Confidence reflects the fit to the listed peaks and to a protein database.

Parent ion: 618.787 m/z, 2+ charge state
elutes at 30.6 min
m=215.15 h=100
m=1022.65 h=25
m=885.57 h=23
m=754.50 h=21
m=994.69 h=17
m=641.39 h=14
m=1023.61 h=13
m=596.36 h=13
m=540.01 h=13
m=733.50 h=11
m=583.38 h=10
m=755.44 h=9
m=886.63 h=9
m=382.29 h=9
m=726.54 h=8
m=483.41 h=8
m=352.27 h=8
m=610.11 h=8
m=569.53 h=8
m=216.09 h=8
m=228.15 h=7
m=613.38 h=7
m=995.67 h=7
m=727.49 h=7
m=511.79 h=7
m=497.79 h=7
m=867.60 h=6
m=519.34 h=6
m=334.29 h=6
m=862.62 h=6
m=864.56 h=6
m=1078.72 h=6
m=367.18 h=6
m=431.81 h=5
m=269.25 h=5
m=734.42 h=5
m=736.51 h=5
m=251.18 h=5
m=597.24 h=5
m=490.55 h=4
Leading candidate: ASSEEHLMHPV
Confidence in the match: secure, 99%
Mods: none | Calculated mass: 1235.5605 Da | Explained intensity: 78% | Cleavages seen: 8 of 10 | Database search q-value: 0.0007 | Cleavage: one end was not made by the enzyme | Stretches of unproven order: S3-E4, P10-V11
Assigned peaks:
ion	m/z
y(2)	215.15
b(3)-18	228.15
y(3)-18	334.29
y(3)	352.27
y(7)^2+	431.81
y(4)	483.41
y(9)^2+	540.01
y(10)^2+	583.38
y(5)	596.36
y(5) isotope	597.24
precursor-18^2+	610.11
a(6)	613.38
b(6)	641.39
a(7)	726.54
y(6)	733.50
y(6) isotope	734.42
b(7)-18	736.51
b(7)	754.50
b(7) isotope	755.44
y(7)	862.62
b(8)-18	867.60
b(8)	885.57
b(8) isotope	886.63
b(9)	1022.65
b(9) isotope	1023.61
y(9)	1078.72

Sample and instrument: Species sampled: Arabidopsis thaliana. Experimental condition: genotype: DCS4 overexpression (Flag tag); treatment: immunoprecipitation bait DCS4 (Flag tag). The proteins underwent trypsin digestion. MS instrument: Orbitrap Fusion | fragmentation: HCD. Low-resolution MS/MS; allow 0.5 m/z on fragment masses.